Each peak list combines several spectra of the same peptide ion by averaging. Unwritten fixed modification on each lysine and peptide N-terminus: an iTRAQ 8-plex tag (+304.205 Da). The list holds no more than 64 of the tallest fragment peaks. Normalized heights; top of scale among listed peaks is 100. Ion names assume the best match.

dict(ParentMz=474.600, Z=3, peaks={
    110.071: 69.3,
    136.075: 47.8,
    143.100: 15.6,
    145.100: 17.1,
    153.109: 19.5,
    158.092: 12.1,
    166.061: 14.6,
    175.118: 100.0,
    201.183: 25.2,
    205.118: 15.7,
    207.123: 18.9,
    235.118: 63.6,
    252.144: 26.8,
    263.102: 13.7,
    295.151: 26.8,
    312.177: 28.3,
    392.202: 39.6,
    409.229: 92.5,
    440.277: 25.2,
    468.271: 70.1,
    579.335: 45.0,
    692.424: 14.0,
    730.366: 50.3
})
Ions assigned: 175.118: y1 +R | 312.177: y2 +H | 409.229: y3 +P | 205.118: y3++ | 579.335: y5 +GL | 692.424: y6 +L | 468.271: b1 +Y | 730.366: b3 +FD | 158.092: y1-NH3 | 295.151: y2-NH3 | 392.202: y3-NH3 | 440.277: a1 | 207.123: internal-PH-CO | 235.118: internal-PH | 263.102: internal-FD | 110.071: imm. H | 136.075: imm. Y
Top hit: YFDLGLPHR
Assignment confidence: near certain
Chemical formula: C60[13C]7H100N17[15N]O16; Calculated mass: 1420.7770 Da; Protein: Cytosolic isocitrate dehydrogenase [NADP] (CICDH, Q9SRZ6); Organism: Arabidopsis thaliana

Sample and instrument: Species of origin: Arabidopsis thaliana. Precursor fragmentation: HCD.